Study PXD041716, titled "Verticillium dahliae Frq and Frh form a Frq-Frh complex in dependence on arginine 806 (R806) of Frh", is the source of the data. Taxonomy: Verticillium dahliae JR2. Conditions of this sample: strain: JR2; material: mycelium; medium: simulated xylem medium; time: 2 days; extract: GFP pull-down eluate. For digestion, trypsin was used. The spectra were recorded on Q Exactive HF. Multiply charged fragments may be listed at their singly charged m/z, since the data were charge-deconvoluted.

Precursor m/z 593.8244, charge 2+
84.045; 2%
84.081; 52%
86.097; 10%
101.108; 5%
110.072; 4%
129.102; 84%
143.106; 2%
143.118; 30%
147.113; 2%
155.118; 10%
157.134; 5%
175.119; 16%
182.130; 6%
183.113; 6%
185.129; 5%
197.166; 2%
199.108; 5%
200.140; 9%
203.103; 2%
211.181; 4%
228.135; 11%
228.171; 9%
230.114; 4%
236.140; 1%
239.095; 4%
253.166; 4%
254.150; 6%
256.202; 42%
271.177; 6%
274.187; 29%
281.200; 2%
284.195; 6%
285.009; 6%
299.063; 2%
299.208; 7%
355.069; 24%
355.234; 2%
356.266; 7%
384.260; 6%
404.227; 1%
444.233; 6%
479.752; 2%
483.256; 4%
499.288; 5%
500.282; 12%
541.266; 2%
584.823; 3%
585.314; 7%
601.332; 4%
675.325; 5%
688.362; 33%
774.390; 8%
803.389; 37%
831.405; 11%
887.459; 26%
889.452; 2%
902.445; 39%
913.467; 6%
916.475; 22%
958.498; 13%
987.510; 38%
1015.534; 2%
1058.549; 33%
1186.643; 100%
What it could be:
  KAALDSTPEVR 99%
Theoretical neutral mass: 1185.6354 Da
Error: -0.9 ppm
Species: Verticillium dahliae
Precursor neutral mass: 1185.634 Da
Annotation: 1186.643 [p]; 84.081 [imm. K-NH3]; 987.510 [y9]; 803.389 [y7]; 1058.549 [y10]; 688.362 [y6]; 274.187 [y2]; 916.475 [y8]; 175.119 [y1]; 500.282 [y4]; 86.097 [imm. L/I]; 200.140 [b2]; 356.266 [a4]; 585.314 [p-NH3(2+)]; 182.130 [b2-H2O]; 384.260 [b4]; 271.177 [b3]; 913.467 [b9]; 183.113 [b2-NH3]; 254.150 [b3-NH3]; 101.108 [a1]; 499.288 [b5]; 483.256 [y4-NH3]; 601.332 [y5]; 253.166 [b3-H2O]; 584.823 [p-H2O(2+)]; 84.045 [imm. E-H2O]